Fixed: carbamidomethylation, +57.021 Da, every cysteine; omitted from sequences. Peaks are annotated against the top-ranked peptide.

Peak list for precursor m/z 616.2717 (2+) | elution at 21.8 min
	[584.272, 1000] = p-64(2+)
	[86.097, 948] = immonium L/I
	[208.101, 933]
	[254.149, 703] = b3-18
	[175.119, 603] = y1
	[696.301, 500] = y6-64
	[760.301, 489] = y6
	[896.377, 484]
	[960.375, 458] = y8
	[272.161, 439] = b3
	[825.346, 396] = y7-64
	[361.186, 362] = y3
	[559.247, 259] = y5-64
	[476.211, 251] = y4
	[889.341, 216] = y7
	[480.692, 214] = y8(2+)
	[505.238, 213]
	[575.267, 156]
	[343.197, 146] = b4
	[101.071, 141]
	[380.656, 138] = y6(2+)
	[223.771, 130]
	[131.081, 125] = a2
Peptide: ASLAEHM[Oxidation]DADR
Confidence: 0.99
Elemental formula: C48H78N16O20S | Theoretical neutral mass: 1230.5299 Da | Cleavages seen: 6 of 10 | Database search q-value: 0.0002 | Protein match: Aminopeptidase N (RAM_34975, A0A9R0P384) | Location: 225-235 | Organism: Amycolatopsis mediterranei | Order not shown by the fragments: A1-L3, H6-M7, A9-D10

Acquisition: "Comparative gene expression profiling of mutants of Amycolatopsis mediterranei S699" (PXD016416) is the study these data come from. Taxonomy: Amycolatopsis mediterranei S699. Recorded for this sample: material: cells. The enzyme used for digestion was trypsin. Recorded on Q Exactive.